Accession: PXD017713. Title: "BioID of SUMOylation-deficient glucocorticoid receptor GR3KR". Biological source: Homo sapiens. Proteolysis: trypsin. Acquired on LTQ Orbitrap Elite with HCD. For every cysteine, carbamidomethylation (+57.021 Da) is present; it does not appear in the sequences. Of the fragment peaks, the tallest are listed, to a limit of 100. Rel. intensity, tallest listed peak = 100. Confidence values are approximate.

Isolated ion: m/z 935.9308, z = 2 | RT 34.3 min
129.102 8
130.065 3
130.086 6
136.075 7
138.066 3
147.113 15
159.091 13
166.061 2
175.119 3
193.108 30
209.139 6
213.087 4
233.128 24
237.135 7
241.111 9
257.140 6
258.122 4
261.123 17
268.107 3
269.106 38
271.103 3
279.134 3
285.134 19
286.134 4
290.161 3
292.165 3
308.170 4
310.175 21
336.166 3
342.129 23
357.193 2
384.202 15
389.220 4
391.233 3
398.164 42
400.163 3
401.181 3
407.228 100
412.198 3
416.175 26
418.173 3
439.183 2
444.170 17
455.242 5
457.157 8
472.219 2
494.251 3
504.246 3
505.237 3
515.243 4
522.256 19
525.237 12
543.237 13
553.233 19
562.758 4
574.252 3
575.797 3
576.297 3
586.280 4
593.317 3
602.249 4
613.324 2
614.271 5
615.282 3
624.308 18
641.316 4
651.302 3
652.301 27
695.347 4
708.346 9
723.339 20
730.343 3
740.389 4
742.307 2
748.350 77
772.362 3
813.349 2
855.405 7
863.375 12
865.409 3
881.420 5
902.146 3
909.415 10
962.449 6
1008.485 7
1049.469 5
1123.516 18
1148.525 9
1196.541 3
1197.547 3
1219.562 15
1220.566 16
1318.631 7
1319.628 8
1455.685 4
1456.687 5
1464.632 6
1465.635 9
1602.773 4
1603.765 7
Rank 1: HMFHVAWVDPEDPYK
Reliability: 99%
PTMs: none
Calculated mass: 1869.8508 Da
Mass error: -2.0 ppm
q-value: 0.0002
Taxon: Homo sapiens
Residues whose order the peaks leave open: H1-M2
Annotated peaks: 407.228 is y3 | 748.350 is y6 | 398.164 is b3-18 | 269.106 is b2 | 652.301 is b5 | 416.175 is b3 | 233.128 is int. PY-28 | 342.129 is int. DPE | 310.175 is y2 | 723.339 is b6 | 553.233 is b4 | 285.134 is int. FH | 522.256 is y4 | 1123.516 is b9 | 624.308 is a5 | 261.123 is int. PY | 1220.566 is b10 | 1219.562 is y10 | 147.113 is y1 | 384.202 is int. FHV | 159.091 is imm. W | 525.237 is a4 | 863.375 is y7 | 909.415 is b7 | 241.111 is a2 | 1148.525 is y9 | 1465.635 is b12 isotope | 457.157 is int. DPED | 129.102 is y1-18 | 1319.628 is y11 isotope | 237.135 is int. HV | 1008.485 is b8 | 136.075 is imm. Y | 1318.631 is y11 | 209.139 is int. HV-28 | 130.086 is y1-17 | 257.140 is int. FH-28 | 962.449 is y8 | 1464.632 is b12 | 881.420 is a7 | 455.242 is int. FHVA | 1456.687 is y12 isotope | 515.243 is int. MFHV | 389.220 is y3-18 | 1455.685 is y12 | 308.170 is int. HVA | 602.249 is int. PEDPY | 213.087 is int. DP | 258.122 is int. AW | 695.347 is a6 | 401.181 is int. WVD | 730.343 is y6-18 | 494.251 is int. HVAW | 292.165 is y2-18 | 504.246 is y4-18 | 651.302 is y5 | 439.183 is int. PEDP | 357.193 is int. VAW | 472.219 is int. AWVD